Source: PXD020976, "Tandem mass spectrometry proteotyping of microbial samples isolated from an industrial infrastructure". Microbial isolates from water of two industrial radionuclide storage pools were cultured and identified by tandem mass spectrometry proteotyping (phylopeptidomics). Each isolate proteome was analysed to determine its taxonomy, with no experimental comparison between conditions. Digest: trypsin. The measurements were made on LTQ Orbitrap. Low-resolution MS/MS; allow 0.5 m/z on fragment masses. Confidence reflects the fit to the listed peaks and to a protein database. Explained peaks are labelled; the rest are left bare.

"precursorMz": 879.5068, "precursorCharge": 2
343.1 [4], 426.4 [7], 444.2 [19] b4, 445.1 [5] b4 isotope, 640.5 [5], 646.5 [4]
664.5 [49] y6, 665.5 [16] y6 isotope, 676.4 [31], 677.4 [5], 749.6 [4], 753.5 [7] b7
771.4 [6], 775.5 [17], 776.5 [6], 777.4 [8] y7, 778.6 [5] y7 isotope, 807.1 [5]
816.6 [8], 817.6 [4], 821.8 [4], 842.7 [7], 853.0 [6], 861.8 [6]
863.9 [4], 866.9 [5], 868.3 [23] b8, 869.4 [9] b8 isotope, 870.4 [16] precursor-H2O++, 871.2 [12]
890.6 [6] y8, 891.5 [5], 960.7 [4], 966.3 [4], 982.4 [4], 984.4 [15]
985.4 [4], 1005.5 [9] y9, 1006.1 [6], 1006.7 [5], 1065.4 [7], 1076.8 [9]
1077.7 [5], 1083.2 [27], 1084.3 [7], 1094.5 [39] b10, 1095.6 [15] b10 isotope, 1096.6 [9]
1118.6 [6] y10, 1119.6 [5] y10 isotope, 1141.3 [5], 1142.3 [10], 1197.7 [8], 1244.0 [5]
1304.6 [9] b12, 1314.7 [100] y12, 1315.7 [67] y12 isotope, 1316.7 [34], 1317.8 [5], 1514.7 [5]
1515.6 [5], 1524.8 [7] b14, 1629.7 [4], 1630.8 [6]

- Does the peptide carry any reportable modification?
  No, none.

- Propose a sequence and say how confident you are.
  1. KDTVPVLDLLPLGYSK | almost certain